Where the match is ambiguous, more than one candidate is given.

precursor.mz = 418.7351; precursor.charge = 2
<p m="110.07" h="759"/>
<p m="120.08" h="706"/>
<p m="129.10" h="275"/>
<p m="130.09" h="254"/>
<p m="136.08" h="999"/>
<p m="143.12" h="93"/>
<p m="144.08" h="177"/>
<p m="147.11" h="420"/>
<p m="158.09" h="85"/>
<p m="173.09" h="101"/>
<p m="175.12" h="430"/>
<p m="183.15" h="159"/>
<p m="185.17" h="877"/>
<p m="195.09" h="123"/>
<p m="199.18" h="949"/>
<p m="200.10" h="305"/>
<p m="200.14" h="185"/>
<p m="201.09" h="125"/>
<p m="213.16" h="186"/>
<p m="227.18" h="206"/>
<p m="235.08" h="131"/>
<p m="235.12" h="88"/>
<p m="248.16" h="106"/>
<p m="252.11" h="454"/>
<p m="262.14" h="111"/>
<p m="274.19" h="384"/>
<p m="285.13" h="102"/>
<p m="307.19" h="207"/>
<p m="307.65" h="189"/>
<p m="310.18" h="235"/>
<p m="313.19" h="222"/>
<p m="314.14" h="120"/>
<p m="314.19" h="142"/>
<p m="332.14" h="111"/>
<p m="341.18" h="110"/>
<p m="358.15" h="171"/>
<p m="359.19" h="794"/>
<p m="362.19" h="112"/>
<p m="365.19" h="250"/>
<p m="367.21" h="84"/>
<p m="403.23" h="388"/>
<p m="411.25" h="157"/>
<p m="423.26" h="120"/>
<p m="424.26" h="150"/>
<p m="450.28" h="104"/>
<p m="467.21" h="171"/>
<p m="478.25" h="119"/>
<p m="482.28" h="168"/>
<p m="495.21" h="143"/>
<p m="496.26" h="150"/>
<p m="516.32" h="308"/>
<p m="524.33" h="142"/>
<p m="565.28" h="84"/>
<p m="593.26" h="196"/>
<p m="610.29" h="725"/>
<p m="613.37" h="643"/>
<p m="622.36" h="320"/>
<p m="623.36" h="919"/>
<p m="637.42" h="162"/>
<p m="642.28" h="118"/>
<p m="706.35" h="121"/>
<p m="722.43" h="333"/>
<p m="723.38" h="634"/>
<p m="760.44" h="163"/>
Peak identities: 147.11 is y1 | 262.14 is y2 | 359.19 is y3 | 496.26 is y4 | 610.29 is y5 | 723.38 is y6 | 362.19 is y6^2 | 227.18 is b2 | 129.10 is y1-H2O | 130.09 is y1-NH3 | 341.18 is y3-H2O | 593.26 is y5-NH3 | 706.35 is y6-NH3 | 199.18 is a2 | 365.19 is LNH internal | 110.07 is imm(H)
Leading candidate: LLNHPDK [0.50] or ILNHPDK [0.50]
Precursor neutral mass: 835.456 Da

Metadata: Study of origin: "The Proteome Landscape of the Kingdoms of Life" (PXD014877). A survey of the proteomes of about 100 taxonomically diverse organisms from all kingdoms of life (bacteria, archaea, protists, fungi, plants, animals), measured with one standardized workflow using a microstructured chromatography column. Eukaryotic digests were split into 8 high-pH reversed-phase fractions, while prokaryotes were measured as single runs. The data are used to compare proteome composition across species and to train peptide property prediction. The sample: organism: Gallus gallus; fraction: high-pH fraction 7. Digestion enzyme: trypsin. MS instrument: Q Exactive | fragmentation: HCD.